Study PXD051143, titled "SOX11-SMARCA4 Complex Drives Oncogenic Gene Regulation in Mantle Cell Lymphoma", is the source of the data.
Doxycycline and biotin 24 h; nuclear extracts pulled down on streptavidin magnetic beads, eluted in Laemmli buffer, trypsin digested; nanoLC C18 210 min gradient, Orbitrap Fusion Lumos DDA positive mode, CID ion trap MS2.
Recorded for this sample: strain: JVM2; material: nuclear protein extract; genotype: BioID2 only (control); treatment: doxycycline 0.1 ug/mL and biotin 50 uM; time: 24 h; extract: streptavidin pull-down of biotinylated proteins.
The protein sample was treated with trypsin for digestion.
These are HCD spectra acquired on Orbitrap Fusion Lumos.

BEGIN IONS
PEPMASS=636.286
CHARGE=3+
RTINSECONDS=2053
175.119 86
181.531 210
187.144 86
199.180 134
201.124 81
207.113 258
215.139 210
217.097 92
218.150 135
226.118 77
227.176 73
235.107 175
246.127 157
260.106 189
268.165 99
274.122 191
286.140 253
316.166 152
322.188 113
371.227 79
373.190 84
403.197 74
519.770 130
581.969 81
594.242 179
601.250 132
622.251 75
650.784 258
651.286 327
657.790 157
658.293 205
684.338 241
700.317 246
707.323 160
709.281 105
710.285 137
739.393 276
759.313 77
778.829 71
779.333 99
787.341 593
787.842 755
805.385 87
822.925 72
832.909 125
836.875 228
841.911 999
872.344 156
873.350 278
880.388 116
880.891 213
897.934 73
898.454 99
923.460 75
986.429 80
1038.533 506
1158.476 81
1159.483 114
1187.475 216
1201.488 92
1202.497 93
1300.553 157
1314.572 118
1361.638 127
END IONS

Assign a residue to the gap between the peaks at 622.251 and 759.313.
The gap amounts to 137.062; the matching residue is histidine (H) at residue mass 137.059.

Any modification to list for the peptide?
Yes, propionamide on C4 and carbamidomethylation on C12.

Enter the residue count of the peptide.
Length: 16 residues.

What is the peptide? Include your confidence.
FSVC(+71.04)VLGDQQHC(+57.02)DEAK
Est. probability: 0.90

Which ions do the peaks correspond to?
218.150: y2, 622.251: y5, 759.313: y6, 1187.475: y10, 594.242: y10++, 1300.553: y11, 650.784: y11++, 700.317: y12++, 787.341: y13++, 836.875: y14++, 880.388: y15++, 235.107: b2, 201.124: y2-NH3, 778.829: y13-NH3++, 217.097: b2-H2O, 316.166: b3-H2O, 207.113: a2, 286.140: internal LGD, 373.190: internal VC(+71.04)V, 651.286: y11++ isotope, 779.333: y13-NH3++ isotope, 787.842: y13++ isotope, 880.891: y15++ isotope

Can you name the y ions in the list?
y2, y5, y6, y10, y11, y12, y13, y14 and y15.

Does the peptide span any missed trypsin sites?
No missed sites.